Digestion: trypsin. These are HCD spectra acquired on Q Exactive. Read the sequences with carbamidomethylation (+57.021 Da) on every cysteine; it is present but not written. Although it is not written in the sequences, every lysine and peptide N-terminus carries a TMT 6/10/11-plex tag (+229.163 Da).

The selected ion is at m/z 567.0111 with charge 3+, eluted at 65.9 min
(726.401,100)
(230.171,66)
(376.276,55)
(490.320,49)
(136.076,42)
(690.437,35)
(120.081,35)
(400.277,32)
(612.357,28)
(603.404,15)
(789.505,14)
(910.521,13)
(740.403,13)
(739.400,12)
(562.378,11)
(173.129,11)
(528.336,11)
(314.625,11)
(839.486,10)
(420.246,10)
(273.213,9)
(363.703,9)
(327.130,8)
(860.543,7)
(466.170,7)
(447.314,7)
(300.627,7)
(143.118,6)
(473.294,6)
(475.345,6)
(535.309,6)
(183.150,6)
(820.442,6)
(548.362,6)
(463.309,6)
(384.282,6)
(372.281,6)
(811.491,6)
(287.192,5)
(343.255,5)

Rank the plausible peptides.
GLPDNIAVSLNK
Reliability: very strong
Other contenders: none

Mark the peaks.
376.276 = y1, 490.320 = y2, 603.404 = y3, 690.437 = y4, 789.505 = y5, 860.543 = y6, 287.192 = b1, 400.277 = b2, 612.357 = b4, 726.401 = b5, 839.486 = b6, 910.521 = b7, 473.294 = y2-NH3, 372.281 = a2, 811.491 = a6, 327.130 = internal PDN, 230.171 = whole tag

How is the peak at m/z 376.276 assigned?
The identity of the m/z 376.276 peak is y1: the last residue (K), charge 1+.